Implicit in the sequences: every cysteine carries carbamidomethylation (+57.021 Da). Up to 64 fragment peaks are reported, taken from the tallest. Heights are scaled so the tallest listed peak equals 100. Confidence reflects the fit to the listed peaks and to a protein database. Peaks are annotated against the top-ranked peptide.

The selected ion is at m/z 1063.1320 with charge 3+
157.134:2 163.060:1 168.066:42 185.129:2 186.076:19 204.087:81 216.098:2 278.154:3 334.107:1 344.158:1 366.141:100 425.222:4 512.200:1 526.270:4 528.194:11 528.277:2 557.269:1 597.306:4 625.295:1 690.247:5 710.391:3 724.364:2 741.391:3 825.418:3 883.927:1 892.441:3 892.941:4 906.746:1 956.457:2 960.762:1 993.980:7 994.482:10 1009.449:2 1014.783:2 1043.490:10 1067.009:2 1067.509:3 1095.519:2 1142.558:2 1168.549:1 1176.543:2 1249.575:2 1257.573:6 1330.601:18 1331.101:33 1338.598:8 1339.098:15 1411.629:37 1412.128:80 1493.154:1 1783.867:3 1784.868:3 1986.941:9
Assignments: oxonium HexHexNAc = 366.141, oxonium HexNAc = 204.087, oxonium HexNAc-2H2O = 168.066, oxonium HexNAc-H2O = 186.076, Y5++ M+1 = 1339.098, oxonium Hex2HexNAc = 528.194, y9 = 1043.490, Y1++ M+1 = 994.482, Y1 = 1986.941, Y5++ = 1338.598, Y1++ = 993.980, Y4++ = 1257.573, Y0++ M+1 = 892.941, y4 = 526.270, y3 = 425.222, y5 = 597.306, Y0 M+1 = 1784.868, y2 = 278.154, Y0++ = 892.441, Y1+Fuc++ M+1 = 1067.509, y7 = 825.418, Y0 = 1783.867, y6 = 710.391, b7 = 741.391, b7-NH3 = 724.364, int SQ = 216.098, y8 = 956.457, y10 = 1142.558, Y2++ = 1095.519, a2 = 157.134, b2 = 185.129, Y3++ = 1176.543, b5 = 528.277, Y1+Fuc++ = 1067.009, int SQQ = 344.158, Y2+Fuc++ = 1168.549, b6-NH3 = 625.295, int SMD = 334.107, oxonium HexHexNAcFuc = 512.200
Match: ALSQQN[+1403.5073]VSMDLATFMK
Confidence: 0.90
Could also be: none found
Modified residues: an N-glycan of composition HexNAc3Hex4Fuc1 on N6
Monoisotopic mass: 3186.3718 Da
Explained intensity: 67%
Bond coverage: 11 of 15
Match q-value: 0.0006
Source protein: Mesothelin (MSLN, Q13421)
Organism: Homo sapiens
Precursor neutral mass: 3186.374 Da
Order not shown by the fragments: A1-L2, S3-Q5, M15-K16

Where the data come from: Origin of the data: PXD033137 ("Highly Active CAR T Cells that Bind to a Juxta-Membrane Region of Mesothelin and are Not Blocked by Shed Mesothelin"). Species: Homo sapiens. Sample conditions: extract: anti-MSLN affinity-purified shed MSLN, trypsin digest; fraction: fraction 4. Proteins were cut into peptides with trypsin. The data come from Orbitrap Fusion.